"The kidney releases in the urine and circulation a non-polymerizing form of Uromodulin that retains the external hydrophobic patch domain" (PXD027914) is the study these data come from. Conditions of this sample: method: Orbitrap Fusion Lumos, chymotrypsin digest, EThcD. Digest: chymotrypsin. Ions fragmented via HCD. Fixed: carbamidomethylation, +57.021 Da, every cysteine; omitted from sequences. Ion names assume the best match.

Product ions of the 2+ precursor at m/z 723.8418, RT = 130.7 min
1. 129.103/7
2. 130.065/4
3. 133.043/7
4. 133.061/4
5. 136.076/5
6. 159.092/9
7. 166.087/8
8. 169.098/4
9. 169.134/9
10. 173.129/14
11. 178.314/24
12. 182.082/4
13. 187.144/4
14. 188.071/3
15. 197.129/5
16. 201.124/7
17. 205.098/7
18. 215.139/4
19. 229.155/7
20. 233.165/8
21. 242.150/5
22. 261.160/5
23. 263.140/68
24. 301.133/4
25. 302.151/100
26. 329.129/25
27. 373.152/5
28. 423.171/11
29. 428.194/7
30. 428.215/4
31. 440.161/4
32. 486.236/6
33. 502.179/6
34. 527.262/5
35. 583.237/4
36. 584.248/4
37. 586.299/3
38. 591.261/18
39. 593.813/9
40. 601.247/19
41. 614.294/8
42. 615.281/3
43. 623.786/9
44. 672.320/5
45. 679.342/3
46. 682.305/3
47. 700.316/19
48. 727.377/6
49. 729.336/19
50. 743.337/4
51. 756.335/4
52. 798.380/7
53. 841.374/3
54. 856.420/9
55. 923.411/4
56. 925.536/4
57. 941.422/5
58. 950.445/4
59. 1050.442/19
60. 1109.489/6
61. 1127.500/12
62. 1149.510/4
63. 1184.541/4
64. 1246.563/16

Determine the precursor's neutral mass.
1445.669 Da; that is (m/z − 1.00728) times 2.

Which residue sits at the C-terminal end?
That is phenylalanine (F).

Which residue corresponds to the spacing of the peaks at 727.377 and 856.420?
Difference 129.043, in line with glutamate (E) (residue mass 129.043).

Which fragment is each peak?
- y1, 166.087
- y2, 263.140
- y3, 423.171
- y5, 591.261
- b2, 242.150
- b4, 428.215
- b5, 614.294
- b6, 727.377
- b7, 856.420
- b10, 1184.541
- a5, 586.299
- int(PAC), 329.129
- int(ADW), 373.152
- int(ADWI), 486.236
- imm C(cam), 133.043
- imm W, 159.092

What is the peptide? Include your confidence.
LQADWIEPACPF
Estimated confidence: firm, 99%
Lower-ranked matches: none found

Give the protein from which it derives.
Klotho (KL, Q9UEF7), residues 730 to 741.

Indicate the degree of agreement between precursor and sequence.
theoretical_mz=723.8397; error=+2.8 ppm.